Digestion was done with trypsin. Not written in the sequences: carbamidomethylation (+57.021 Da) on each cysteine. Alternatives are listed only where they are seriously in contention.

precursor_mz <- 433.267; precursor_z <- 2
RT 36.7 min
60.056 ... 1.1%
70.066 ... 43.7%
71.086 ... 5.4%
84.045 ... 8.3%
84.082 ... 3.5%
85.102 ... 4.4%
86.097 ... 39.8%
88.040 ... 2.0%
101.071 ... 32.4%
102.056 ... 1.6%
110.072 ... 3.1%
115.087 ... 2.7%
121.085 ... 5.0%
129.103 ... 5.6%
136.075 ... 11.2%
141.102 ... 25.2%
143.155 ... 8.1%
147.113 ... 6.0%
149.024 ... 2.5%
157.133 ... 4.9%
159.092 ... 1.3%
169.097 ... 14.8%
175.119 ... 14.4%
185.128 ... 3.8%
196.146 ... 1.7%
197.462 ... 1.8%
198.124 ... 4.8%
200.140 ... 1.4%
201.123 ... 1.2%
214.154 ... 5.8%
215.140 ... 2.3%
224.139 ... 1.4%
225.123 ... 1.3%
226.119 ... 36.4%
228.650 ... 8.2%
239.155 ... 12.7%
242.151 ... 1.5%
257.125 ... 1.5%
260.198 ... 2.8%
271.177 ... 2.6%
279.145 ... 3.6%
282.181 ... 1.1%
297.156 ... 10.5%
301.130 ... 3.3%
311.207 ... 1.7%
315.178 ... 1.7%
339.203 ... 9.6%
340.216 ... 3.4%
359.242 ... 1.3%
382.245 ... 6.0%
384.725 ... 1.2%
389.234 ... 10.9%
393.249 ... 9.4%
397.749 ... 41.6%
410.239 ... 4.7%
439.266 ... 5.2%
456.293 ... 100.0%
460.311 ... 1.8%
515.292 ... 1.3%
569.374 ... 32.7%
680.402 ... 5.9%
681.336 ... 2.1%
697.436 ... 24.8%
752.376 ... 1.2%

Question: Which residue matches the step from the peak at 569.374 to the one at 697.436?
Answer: Observed 128.062, residue mass 128.059, matched to glutamine (Q).

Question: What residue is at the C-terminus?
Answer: R, that is, arginine.

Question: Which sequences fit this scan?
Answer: APQIPALR - 99%

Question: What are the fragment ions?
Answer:
- P immonium, 70.066
- Q-NH3 immonium, 84.045
- L/I immonium, 86.097
- Q immonium, 101.071
- a2, 141.102
- internal AL-CO, 157.133
- b2, 169.097
- y1, 175.119
- internal AL, 185.128
- internal PQ-CO, 198.124
- internal QI-CO, 214.154
- internal PQ, 226.119
- y4++, 228.650
- internal QI, 242.151
- y2-NH3, 271.177
- b3-H2O, 279.145
- internal IPA, 282.181
- b3, 297.156
- internal PQI, 339.203
- y3, 359.242
- a4, 382.245
- y7-NH3++, 389.234
- y7++, 397.749
- b4, 410.239
- y4-NH3, 439.266
- y4, 456.293
- y5, 569.374
- y6, 697.436

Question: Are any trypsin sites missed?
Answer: Missed sites: 0.

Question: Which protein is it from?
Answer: AMMECR1 domain-containing protein (SMACR_06406, A0A8S8ZHC6), residues 58 to 65.

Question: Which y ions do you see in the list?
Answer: y1, y3, y4, y5, y6 and y7.